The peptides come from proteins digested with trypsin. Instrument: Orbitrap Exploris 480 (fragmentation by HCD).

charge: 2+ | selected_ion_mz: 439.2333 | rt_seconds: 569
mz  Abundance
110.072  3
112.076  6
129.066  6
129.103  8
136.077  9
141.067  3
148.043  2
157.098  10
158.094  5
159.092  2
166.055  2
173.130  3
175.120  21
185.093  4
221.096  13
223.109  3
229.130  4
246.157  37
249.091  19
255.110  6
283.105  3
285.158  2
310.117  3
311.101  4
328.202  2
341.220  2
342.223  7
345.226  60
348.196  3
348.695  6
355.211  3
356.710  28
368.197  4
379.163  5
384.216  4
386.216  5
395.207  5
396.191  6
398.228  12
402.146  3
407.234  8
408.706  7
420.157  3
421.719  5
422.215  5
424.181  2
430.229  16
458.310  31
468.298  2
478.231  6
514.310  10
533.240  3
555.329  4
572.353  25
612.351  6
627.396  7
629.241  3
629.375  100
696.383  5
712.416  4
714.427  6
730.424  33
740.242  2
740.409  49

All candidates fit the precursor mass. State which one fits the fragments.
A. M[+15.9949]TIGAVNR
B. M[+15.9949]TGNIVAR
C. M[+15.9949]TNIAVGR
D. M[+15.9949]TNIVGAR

Chosen: B (M[+15.9949]TGNIVAR).

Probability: 0.99
Fragment annotation:
* 158.094 = y1-NH3
* 175.120 = y1
* 185.093 = b2-CH4SO
* 221.096 = a2
* 229.130 = y2-NH3
* 246.157 = y2
* 249.091 = b2
* 285.158 = internal GNI
* 328.202 = y3-NH3
* 345.226 = y3
* 356.710 = y7-H2O++
* 402.146 = b4-H2O
* 407.234 = precursor-CH4SO++
* 420.157 = b4
* 430.229 = precursor-H2O++
* 458.310 = y4
* 533.240 = b5
* 555.329 = y5-NH3
* 572.353 = y5
* 612.351 = y6-NH3
* 629.375 = y6
* 712.416 = y7-H2O
* 730.424 = y7